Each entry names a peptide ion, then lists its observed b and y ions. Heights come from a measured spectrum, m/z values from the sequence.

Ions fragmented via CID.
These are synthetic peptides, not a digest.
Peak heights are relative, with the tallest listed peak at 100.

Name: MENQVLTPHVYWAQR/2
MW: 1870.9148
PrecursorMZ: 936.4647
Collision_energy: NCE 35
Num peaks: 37
261.090 1 b2
303.178 1 y2
374.215 3 y3
375.133 2 b3
480.246 1 y7++
503.192 5 b4
528.772 1 y8++
560.294 7 y4
575.290 1 b10++
579.296 1 y9++
602.260 7 b5
685.372 3 y11++
715.344 4 b6
723.357 20 y5
749.402 2 y12++
749.861 2 b12++
785.380 1 b13++
806.423 11 y13++
816.392 7 b7
822.426 7 y6
849.409 1 b14++
870.944 7 y14++
913.445 2 b8
959.485 3 y7
1050.504 4 b9
1056.537 100 y8
1149.572 12 b10
1157.585 44 y9
1270.669 42 y10
1312.635 7 b11
1369.738 8 y11
1497.796 1 y12
1498.715 4 b12
1569.752 1 b13
1611.839 1 y13
1697.810 3 b14
1740.882 1 y14

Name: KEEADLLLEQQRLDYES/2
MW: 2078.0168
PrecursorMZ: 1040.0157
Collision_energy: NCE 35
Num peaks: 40
387.187 1 b3
398.156 1 y3
458.225 2 b4
513.183 3 y4
521.277 1 b9++
573.251 19 b5
584.267 1 y9++
585.306 1 b10++
626.267 2 y5
649.335 1 b11++
686.336 8 b6
697.352 1 y11++
727.386 7 b12++
782.368 14 y6
783.928 14 b13++
799.420 18 b7
811.407 1 y13++
841.441 100 b14++
910.427 12 y7
911.447 7 y15++
912.504 20 b8
922.973 31 b15++
975.968 1 y16++
987.494 86 b16++
1038.485 1 y8
1041.546 1 b9
1167.528 33 y9
1169.605 10 b10
1280.612 36 y10
1297.663 5 b11
1393.696 18 y11
1453.765 4 b12
1506.780 24 y12
1566.849 2 b13
1621.807 4 y13
1681.875 3 b14
1692.844 4 y14
1821.886 3 y15
1844.939 1 b15
1950.929 2 y16

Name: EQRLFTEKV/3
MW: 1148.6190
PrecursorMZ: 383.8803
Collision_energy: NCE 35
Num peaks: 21
118.086 1 y1
188.116 1 y3++
207.608 1 b3++
238.639 14 y4++
246.181 4 y2
258.108 1 b2
264.150 1 b4++
312.174 10 y5++
337.685 3 b5++
368.716 3 y6++
375.224 27 y3
414.210 1 b3
446.766 6 y7++
476.271 100 y4
516.777 3 b8++
527.294 1 b4
623.340 14 y5
674.362 1 b5
736.424 1 y6
775.410 1 b6
904.452 1 b7

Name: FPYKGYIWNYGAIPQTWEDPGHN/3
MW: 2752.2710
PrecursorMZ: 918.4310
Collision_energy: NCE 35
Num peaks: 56
268.647 1 b4++
270.114 1 y5++
270.120 1 y2
297.158 1 b5++
327.141 1 y3
408.192 2 b3
424.194 21 y4
435.231 1 b7++
478.199 1 y8++
528.271 1 b8++
536.287 2 b4
539.221 3 y5
542.228 1 y9++
585.293 1 b9++
590.755 28 y10++
593.308 1 b5
647.297 3 y11++
666.824 3 b10++
668.263 3 y6
695.335 2 b11++
711.326 1 y13++
730.854 21 b12++
756.372 3 b6
787.396 23 b13++
792.857 3 y14++
849.879 2 y15++
854.343 7 y7
869.456 8 b7
942.919 2 y16++
950.475 3 b16++
955.390 7 y8
999.461 1 y17++
1043.515 5 b17++
1055.535 5 b8
1083.449 1 y9
1108.036 8 b18++
1109.503 4 y19++
1165.549 48 b19++
1169.578 4 b9
1173.551 1 y20++
1180.502 100 y10
1214.076 1 b20++
1242.587 1 b21++
1255.082 1 y21++
1293.586 4 y11
1303.609 1 y22++
1311.116 1 b22++
1332.641 2 b10
1364.623 1 y12
1389.663 2 b11
1421.644 3 y13
1460.700 5 b12
1573.784 21 b13
1584.708 1 y14
1698.751 1 y15
1798.895 1 b15

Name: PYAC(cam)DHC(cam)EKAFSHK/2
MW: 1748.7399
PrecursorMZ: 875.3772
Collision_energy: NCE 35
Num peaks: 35
261.123 4 b2
284.172 2 y2
332.160 8 b3
371.204 7 y3
492.191 4 b4
517.179 1 b8++
518.272 9 y4
572.272 6 y9++
581.226 1 b9++
589.309 15 y5
607.218 60 b5
616.745 1 b10++
629.785 1 y10++
690.279 2 b11++
709.801 7 y11++
717.404 13 y6
733.795 2 b12++
744.277 19 b6
745.319 38 y12++
802.324 100 b13++
826.851 11 y13++
846.447 6 y7
904.308 11 b7
1006.477 18 y8
1033.350 17 b8
1143.536 75 y9
1161.445 19 b9
1232.482 8 b10
1258.563 9 y10
1379.551 20 b11
1418.594 7 y11
1466.583 14 b12
1489.631 6 y12
1603.642 2 b13
1652.694 1 y13

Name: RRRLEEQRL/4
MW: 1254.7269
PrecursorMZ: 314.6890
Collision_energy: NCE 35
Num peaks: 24
132.102 3 y1
157.108 18 b2++
194.803 12 b4+++
208.634 8 y3++
235.159 7 b3++
237.817 100 b5+++
273.156 2 y4++
280.831 65 b6+++
288.203 37 y2
315.182 3 y7+++
323.518 13 b7+++
337.677 3 y5++
356.222 20 b5++
375.551 1 b8+++
394.219 12 y6++
416.262 44 y3
420.744 19 b6++
469.311 1 b3
472.270 2 y7++
484.773 9 b7++
545.304 21 y4
562.823 1 b8++
674.347 1 y5
787.431 1 y6

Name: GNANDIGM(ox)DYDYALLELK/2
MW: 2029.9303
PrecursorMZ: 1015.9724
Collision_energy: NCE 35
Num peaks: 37
357.152 1 b4
389.239 6 y3
472.179 4 b5
502.324 10 y4
564.303 1 y9++
585.263 10 b6
615.408 11 y5
621.816 1 y10++
642.284 2 b7
686.445 10 y6
695.334 1 y11++
723.845 1 y12++
780.387 2 y13++
789.320 3 b8
837.900 1 y14++
849.508 12 y7
894.922 12 y15++
904.346 4 b9
930.440 11 y16++
964.535 13 y8
987.462 2 y17++
1067.410 1 b10
1127.598 13 y9
1182.437 5 b11
1242.625 20 y10
1345.500 3 b12
1389.661 13 y11
1416.537 4 b13
1446.682 100 y12
1529.621 5 b14
1559.766 18 y13
1642.705 5 b15
1674.793 7 y14
1771.748 5 b16
1788.836 1 y15
1859.873 1 y16
1884.832 1 b17